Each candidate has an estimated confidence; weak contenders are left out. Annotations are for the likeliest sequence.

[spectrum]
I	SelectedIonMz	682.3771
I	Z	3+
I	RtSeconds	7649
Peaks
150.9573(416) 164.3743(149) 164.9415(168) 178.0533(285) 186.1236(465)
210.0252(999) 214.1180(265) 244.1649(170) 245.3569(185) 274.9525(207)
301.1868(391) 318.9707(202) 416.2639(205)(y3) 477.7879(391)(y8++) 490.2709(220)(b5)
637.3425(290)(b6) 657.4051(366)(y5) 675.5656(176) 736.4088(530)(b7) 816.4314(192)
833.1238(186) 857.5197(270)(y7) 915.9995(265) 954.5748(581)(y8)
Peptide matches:
* AAPHLFVPEEPSLQLIQR (90%)
PTMs: none; Calculated mass: 2044.1106 Da; Mass error: -0.5 ppm

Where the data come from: The study's record names Leishmania tarentolae and Trypanosoma cruzi cruzi. Proteins were digested with trypsin. Data acquired on Q Exactive.